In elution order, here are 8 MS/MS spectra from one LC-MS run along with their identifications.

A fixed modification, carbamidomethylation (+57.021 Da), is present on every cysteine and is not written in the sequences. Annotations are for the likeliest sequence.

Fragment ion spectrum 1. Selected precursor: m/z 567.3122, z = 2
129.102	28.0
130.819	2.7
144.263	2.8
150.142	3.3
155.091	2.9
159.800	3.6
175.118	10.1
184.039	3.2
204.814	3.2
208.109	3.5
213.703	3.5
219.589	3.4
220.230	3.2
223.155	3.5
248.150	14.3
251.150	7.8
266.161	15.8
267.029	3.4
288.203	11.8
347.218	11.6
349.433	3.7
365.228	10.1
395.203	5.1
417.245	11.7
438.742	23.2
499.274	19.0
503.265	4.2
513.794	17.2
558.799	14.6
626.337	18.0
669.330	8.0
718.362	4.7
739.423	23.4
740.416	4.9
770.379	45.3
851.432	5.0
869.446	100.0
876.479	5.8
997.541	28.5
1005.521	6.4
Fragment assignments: 175.12 y1 +R | 626.34 y5 | 739.42 y6 +L | 876.48 y7 +H | 438.74 y7^2+ | 1005.52 y8 +E | 503.27 y8^2+ | 395.20 b3 +KEH | 558.80 precursor-NH3^2+
What it could be: {"KEHLTNHVR": "99%"}
Probably mixed in: HKVTHDELR (2+), giving 266.16 b2 | 288.20 y2 | 365.23 b3 | 417.25 y3 | 669.33 y5 | 718.36 b6 | 770.38 y6 | 869.45 y7 | 997.54 y8

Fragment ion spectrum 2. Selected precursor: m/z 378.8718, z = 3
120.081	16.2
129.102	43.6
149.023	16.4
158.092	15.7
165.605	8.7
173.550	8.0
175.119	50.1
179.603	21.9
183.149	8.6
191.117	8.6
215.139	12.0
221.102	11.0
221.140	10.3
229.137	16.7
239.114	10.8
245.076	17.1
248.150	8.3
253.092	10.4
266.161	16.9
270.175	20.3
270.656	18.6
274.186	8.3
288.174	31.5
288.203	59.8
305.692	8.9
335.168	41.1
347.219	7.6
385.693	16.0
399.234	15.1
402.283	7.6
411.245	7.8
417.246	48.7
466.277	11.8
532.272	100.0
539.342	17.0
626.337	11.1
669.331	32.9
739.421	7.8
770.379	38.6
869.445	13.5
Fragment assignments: 175.12 y1 +R | 288.20 y2 +L | 417.25 y3 +E | 532.27 y4 +D | 669.33 y5 +H | 335.17 y5^2+ | 770.38 y6 +T | 385.69 y6^2+ | 869.45 y7 +V | 266.16 b2 +HK | 466.28 b4 +VT | 158.09 y1-NH3 | 399.23 y3-H2O | 248.15 b2-H2O | 347.22 b3-H2O | 221.10 int(TH-H2O) | 239.11 int(TH) | 245.08 int(DE) | 253.09 int(HD)
What it could be: {"HKVTHDELR": "99%"}

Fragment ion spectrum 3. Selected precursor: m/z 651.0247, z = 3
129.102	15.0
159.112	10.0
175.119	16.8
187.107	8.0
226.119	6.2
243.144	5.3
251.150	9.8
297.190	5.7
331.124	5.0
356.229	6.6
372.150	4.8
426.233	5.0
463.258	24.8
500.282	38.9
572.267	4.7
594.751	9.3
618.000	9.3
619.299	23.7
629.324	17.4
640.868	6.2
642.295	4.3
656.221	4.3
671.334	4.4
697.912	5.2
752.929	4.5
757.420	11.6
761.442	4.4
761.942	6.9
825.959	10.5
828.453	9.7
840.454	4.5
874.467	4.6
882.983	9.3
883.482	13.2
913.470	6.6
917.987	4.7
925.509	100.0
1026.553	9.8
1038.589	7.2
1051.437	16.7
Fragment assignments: 175.12 y1 +R | 500.28 y4 +PVE | 629.32 y5 +E | 757.42 y6 +K | 828.45 y7 +A | 925.51 y8 +P | 463.26 y8^2+ | 1038.59 y9 +I | 640.87 y11^2+ +NK | 761.44 y13^2+ +QL | 825.96 y14^2+ +E | 882.98 y15^2+ +N | 618.00 y16^3+ +S | 187.11 b2 +VS | 671.33 b6 | 913.47 b8 +NK | 1026.55 b9 +I | 752.93 y13-NH3^2+ | 874.47 y15-NH3^2+ | 917.99 y16-NH3^2+ | 159.11 a2 | 243.14 int(NK) | 297.19 int(PAK) | 331.12 int(SNE) | 356.23 int(LNK) | 372.15 int(NEQ) | 426.23 int(PAKE) | 761.94 y13^2+ iso1 | 883.48 y15^2+ iso1
What it could be: {"VSNEQLNKIPAKEPVER": "99%"}

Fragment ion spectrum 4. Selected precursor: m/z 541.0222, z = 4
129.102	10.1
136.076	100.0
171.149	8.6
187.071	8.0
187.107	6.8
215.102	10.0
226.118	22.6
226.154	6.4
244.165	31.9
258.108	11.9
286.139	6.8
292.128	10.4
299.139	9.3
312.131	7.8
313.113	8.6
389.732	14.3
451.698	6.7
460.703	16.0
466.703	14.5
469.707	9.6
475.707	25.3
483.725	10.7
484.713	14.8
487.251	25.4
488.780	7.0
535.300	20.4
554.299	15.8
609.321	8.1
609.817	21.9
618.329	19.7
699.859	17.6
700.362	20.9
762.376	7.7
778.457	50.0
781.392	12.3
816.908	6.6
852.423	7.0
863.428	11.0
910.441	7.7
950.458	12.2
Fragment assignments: 244.17 y2 +PK | 778.46 y7 | 389.73 y7^2+ | 554.30 y10^2+ +NSQ | 618.33 y11^2+ +Q | 699.86 y12^2+ +Y | 781.39 y13^2+ +Y | 816.91 y14^2+ +A | 852.42 y15^2+ +A | 129.10 y1-H2O | 226.15 y2-H2O | 609.32 y11-H2O^2+ | 609.82 y11-NH3^2+ | 226.12 b3-H2O | 950.46 b18-H2O^2+ | 187.07 int(DA) | 187.11 int(SV) | 215.10 int(VD) | 258.11 int(DAA) | 286.14 int(VDA) | 292.13 int(YQ) | 535.30 int(PATHK) | 136.08 immonium Y | 700.36 y12^2+ iso1
What it could be: {"GSVVDAAYYQNSQPATHKPK": "90%"}

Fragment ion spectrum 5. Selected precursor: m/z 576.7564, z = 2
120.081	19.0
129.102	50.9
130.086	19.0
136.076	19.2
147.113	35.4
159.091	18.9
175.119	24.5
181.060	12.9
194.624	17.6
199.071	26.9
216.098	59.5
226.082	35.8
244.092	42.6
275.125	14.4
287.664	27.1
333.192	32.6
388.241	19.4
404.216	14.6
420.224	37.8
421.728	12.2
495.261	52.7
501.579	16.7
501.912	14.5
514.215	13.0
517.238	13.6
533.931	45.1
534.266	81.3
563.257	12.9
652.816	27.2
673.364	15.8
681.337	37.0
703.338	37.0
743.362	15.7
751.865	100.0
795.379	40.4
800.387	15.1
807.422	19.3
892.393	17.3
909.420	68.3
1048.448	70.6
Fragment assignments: 147.11 y1 +K | 333.19 y2 +W | 420.22 y3 +S | 534.27 y4 +N | 681.34 y5 +F | 795.38 y6 +N | 909.42 y7 +N | 244.09 b2 +NE | 129.10 y1-H2O | 130.09 y1-NH3 | 517.24 y4-NH3 | 892.39 y7-NH3 | 226.08 b2-H2O | 216.10 a2 | 120.08 immonium F | 159.09 immonium W
What it could be: {"NENNFNSWK": "99%"}

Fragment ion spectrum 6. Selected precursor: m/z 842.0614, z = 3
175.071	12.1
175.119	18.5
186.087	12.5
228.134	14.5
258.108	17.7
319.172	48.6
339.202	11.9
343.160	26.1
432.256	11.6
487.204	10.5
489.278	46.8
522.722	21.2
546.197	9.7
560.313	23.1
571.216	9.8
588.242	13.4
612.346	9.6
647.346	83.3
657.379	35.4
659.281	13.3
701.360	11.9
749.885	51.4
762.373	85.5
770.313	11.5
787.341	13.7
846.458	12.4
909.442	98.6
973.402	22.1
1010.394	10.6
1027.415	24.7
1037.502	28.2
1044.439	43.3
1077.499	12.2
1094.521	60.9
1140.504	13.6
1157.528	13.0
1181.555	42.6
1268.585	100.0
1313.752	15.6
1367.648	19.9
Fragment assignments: 175.12 y1 +R | 319.17 y3 +GS | 432.26 y4 +I | 489.28 y5 +G | 560.31 y6 +A | 647.35 y7 +S | 762.37 y8 +D | 909.44 y9 +F | 1037.50 y10 +Q | 1094.52 y11 +G | 1181.56 y12 +S | 1268.59 y13 +S | 1367.65 y14 +V | 228.13 b2 +IN | 343.16 b3 +D | 588.24 b5 +MN | 659.28 b6 +A | 787.34 b7 +Q | 973.40 b9 +AD | 1044.44 b10 +A | 1157.53 b11 +L | 1077.50 y11-NH3 | 571.22 b5-NH3 | 770.31 b7-NH3 | 1027.42 b10-NH3 | 1140.50 b11-NH3 | 175.07 int(SS) | 186.09 int(NA) | 258.11 int(ADA)
What it could be: {"INDMNAQADALVSSGQFDSAGIGSR": "99%"}

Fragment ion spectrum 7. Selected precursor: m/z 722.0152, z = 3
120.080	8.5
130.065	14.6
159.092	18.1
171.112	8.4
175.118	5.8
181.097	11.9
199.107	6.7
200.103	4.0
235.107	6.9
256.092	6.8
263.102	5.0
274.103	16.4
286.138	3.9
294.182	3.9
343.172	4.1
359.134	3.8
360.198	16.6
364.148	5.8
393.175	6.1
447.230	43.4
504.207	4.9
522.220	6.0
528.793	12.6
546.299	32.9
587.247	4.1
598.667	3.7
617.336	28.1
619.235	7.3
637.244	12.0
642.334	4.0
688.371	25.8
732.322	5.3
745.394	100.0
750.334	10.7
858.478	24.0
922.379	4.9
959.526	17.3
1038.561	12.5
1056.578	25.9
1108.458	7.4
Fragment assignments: 175.12 y1 +R | 360.20 y4 +GGA | 447.23 y5 +S | 546.30 y6 +V | 617.34 y7 +A | 688.37 y8 +A | 745.39 y9 +G | 858.48 y10 +L | 959.53 y11 +T | 1056.58 y12 +P | 528.79 y12^2+ | 274.10 b3 +ASD | 522.22 b5 +FT | 637.24 b6 +D | 750.33 b7 +I | 922.38 b9 +GD | 1108.46 b10 +W | 343.17 y4-NH3 | 1038.56 y12-H2O | 256.09 b3-H2O | 504.21 b5-H2O | 619.24 b6-H2O | 732.32 b7-H2O | 171.11 int(IG) | 181.10 int(PT-H2O) | 199.11 int(PT) | 200.10 int(GAA) | 235.11 int(DF-CO) | 263.10 int(DF) | 286.14 int(DIG) | 359.13 int(GDW) | 364.15 int(DFT) | 120.08 immonium F | 159.09 immonium W
What it could be: {"ASDFTDIGDWPTLGAAVSGGAR": "99%"}

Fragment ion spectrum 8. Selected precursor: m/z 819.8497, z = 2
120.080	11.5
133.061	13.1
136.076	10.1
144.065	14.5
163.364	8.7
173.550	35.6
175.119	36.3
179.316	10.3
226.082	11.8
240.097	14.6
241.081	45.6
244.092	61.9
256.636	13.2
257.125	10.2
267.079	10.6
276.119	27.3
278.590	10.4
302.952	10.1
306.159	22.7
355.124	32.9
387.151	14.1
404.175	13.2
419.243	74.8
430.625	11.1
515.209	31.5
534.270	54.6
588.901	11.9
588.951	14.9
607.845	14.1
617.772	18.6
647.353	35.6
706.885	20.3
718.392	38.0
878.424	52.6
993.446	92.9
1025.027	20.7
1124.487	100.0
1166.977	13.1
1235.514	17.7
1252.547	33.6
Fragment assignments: 175.12 y1 +R | 306.16 y2 +M | 419.24 y3 +L | 534.27 y4 +D | 647.35 y5 +L | 718.39 y6 +A | 878.42 y7 +C | 993.45 y8 +D | 1124.49 y9 +M | 1252.55 y10 +Q | 144.07 b1 +(+42.01)-T | 387.15 b3 +DQ | 515.21 b4 +Q | 1235.51 y10-NH3 | 617.77 y10-H2O^2+ | 241.08 b2-H2O | 244.09 int(DQ) | 257.13 int(QQ)
What it could be: {"(+42.01)-TDQQMDCALDLMR": "99%"}

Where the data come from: Proteins were proteolysed with trypsin. Acquisition instrument: Orbitrap Fusion.